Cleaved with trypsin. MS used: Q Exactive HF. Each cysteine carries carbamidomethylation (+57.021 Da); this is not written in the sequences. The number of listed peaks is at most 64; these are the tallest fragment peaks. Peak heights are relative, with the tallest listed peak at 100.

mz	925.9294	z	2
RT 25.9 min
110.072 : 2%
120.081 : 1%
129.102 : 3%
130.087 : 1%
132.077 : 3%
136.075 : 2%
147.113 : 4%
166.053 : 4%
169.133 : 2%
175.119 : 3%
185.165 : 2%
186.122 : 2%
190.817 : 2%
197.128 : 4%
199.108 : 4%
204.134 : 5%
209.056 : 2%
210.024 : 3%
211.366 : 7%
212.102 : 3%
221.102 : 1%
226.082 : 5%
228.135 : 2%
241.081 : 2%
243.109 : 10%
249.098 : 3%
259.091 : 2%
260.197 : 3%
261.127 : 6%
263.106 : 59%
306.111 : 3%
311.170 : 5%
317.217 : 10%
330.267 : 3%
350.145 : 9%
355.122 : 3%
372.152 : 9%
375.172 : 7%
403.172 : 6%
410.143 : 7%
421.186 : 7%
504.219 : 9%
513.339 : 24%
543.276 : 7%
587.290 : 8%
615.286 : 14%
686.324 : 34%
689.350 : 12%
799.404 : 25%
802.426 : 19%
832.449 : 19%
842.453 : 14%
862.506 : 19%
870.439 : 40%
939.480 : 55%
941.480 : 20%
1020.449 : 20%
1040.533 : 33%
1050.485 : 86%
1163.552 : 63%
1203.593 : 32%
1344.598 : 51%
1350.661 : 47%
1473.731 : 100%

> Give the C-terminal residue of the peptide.
Lysine, written K.

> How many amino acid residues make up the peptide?
15 residues.

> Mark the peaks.
- y1 +K, 147.113
- y2 +L, 260.197
- y3 +G, 317.217
- y6 +EEN, 689.350
- y7 +L, 802.426
- y8 +H, 939.480
- y9 +T, 1040.533
- y10 +Y, 1203.593
- y11 +F, 1350.661
- b2 +NQ, 243.109
- b3 +E, 372.152
- y1-H2O, 129.102
- y1-NH3, 130.087
- y5-NH3, 543.276
- b2-NH3, 226.082
- b3-NH3, 355.122
- imm. H, 110.072
- imm. F, 120.081
- imm. Y, 136.075

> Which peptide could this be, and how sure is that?
NQEEFYTHLEENGLK
Confidence: 0.99